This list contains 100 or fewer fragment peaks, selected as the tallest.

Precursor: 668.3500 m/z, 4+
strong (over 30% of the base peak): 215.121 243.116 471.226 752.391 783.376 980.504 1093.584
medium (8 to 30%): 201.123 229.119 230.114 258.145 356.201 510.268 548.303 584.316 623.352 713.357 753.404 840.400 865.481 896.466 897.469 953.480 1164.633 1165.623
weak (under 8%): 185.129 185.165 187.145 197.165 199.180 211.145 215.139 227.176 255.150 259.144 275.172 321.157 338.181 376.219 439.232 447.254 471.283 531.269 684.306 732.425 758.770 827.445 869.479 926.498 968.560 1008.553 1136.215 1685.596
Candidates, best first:
1. LRDYQELMN[Deamidated]TKLALDLEIATYR, possible
2. LRDYQ[Deamidated]ELMNTKLALDLEIATYR, unlikely
3. LRDYQELMNTKLALDLEIATYR isolated at M+1, unlikely
Protein match: Keratin, type II cytoskeletal 1 (KRT1, P04264); Protein positions: 462-483; Protein's organism: Homo sapiens; Precursor neutral mass: 2669.371 Da
Peak labels, taking the likeliest candidate:
  338.181 y2
  439.232 y3
  510.268 y4
  623.352 y5
  752.391 y6
  865.481 y7
  980.504 y8
  1093.584 y9
  1164.633 y10
  321.157 y2-NH3

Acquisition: The sample under study is from Homo sapiens. Recorded for this sample: method: SILAC spike-in standard, Q Exactive LC-MS/MS. These are HCD spectra.